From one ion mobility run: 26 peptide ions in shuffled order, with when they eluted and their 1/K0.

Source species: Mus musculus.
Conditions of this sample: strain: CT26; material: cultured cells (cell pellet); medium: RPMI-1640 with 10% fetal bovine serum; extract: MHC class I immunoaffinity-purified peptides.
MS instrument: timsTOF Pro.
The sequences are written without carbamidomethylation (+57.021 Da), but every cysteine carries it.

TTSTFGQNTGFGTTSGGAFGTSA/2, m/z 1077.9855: 22.6 min, 1/K0 1.229
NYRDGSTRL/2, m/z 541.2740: 6.9 min, 1/K0 0.865
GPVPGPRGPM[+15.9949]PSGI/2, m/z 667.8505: 15.4 min, 1/K0 0.968
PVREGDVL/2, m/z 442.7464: 11.0 min, 1/K0 0.803
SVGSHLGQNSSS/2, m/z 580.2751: 3.2 min, 1/K0 0.885
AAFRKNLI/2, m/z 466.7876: 14.2 min, 1/K0 0.861
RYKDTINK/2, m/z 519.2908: 9.1 min, 1/K0 0.882
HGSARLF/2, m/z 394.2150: 8.0 min, 1/K0 0.783
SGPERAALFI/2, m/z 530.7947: 21.0 min, 1/K0 0.844
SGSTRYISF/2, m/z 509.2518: 16.9 min, 1/K0 0.836
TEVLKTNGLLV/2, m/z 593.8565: 21.5 min, 1/K0 0.922
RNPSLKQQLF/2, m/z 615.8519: 14.3 min, 1/K0 0.947
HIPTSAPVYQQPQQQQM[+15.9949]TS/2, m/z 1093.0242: 14.6 min, 1/K0 1.219
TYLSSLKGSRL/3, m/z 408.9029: 15.3 min, 1/K0 0.819
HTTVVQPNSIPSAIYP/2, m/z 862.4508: 21.7 min, 1/K0 1.104
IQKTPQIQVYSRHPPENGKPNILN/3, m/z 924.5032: 14.8 min, 1/K0 1.059
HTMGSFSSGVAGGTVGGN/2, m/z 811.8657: 15.9 min, 1/K0 1.065
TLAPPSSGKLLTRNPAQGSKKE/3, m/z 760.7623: 12.3 min, 1/K0 1.013
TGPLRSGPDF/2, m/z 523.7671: 15.5 min, 1/K0 0.844
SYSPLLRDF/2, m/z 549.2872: 22.4 min, 1/K0 0.902
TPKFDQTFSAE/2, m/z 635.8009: 17.1 min, 1/K0 0.943
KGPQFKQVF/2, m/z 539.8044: 13.8 min, 1/K0 0.891
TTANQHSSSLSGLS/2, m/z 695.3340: 11.6 min, 1/K0 0.994
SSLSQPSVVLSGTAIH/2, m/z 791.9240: 20.6 min, 1/K0 1.080
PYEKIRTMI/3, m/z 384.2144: 15.0 min, 1/K0 0.735
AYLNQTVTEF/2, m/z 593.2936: 23.3 min, 1/K0 0.906